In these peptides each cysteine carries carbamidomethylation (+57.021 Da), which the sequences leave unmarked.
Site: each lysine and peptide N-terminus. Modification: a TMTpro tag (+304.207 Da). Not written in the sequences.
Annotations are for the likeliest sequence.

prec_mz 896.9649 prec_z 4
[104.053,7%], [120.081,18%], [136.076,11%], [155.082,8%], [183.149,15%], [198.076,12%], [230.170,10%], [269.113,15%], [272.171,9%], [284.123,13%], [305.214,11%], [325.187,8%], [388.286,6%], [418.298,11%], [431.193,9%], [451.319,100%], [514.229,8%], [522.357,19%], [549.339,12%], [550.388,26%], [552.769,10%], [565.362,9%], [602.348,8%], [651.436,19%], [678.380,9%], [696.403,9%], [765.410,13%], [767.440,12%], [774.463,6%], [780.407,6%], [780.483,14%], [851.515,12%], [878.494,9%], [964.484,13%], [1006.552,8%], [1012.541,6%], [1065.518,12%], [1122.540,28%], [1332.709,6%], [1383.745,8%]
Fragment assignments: 451.319: y1; 550.388: y2; 651.436: y3; 780.483: y4; 851.515: y5; 418.298: b1; 549.339: b2; 678.380: b3; 1065.518: b7; 1122.540: b8; 155.082: int(GP); 284.123: int(PGE); 325.187: int(PIN); 431.193: int(PGEF); 104.053: immonium M; 120.081: immonium F; 305.214: whole tag
Peptide call: LMEGNDTGPINIGNPGEFTMVELAETVK
Conf.: good
Other candidates: none
PTMs: only the fixed ones; Molecular formula: C144[13C]14H256N34[15N]4O51S2; Monoisotopic mass: 3583.8399 Da; Explained intensity: 58%; Protein: UDP-glucuronic acid decarboxylase 3 (UXS3, Q9FIE8); Position in protein: 254-281; Species: Arabidopsis thaliana; Precursor neutral mass: 3583.830 Da

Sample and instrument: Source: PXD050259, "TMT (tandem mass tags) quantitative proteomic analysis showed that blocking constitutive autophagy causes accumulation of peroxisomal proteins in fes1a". The sample material stems from Arabidopsis thaliana. Conditions of this sample: material: seedlings; medium: MS solid medium. The protease here was trypsin. MS/MS on Q Exactive HF, fragmentation by HCD.